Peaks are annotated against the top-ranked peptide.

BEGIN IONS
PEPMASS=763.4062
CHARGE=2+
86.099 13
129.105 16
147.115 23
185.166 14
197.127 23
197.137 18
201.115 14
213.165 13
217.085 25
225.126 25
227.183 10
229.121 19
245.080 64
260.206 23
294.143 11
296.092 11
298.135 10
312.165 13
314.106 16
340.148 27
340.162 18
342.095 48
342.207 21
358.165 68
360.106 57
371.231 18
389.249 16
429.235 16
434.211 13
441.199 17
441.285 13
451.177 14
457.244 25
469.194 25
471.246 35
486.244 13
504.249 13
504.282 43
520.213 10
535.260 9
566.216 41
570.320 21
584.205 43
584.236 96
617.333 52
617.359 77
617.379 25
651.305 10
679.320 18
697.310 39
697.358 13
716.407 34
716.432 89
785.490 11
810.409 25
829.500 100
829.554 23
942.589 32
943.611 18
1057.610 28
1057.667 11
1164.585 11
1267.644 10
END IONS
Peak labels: y1+ +K (147.115); y5+ (617.359); y6+ +V (716.407); y7+ +L (829.500); y8+ +L (942.589); y9+ +D (1057.610); b2+ +[Gln->pyro-Glu]-QL (225.126); b3+ +D (340.148); b4+ +E (469.194); b6+ +DL (697.310); y3-H2O+ (371.231); b4-H2O+ (451.177); b5-H2O+ (566.216); a2+ (197.127); a4+ (441.199); int DED-H2O (342.095); int DED (360.106); int EDLL (471.246); imm. L/I (86.099)
Proposed sequence: [Gln->pyro-Glu]-QLDEDLLVLDELK
Match confidence: 0.99
Runners-up: nothing close
Mods: cyclisation to pyroglutamate on the N-terminus | Calculated monoisotopic mass: 1524.7923 Da | Protein match: Zinc finger MYM-type protein 2 (ZMYM2, Q9UBW7) | Location: 1087-1099 | Protein's organism: Homo sapiens | Measured neutral mass: 1524.798 Da | Order not fixed by the main ion series: Q1-L2, L9-L12

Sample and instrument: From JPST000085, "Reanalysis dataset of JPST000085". The sample derives from Homo sapiens. Sample details: strain: 585A1 induced pluripotent stem cell line; material: cells. Proteins were digested with trypsin. Tandem mass spectra were obtained on TripleTOF 5600.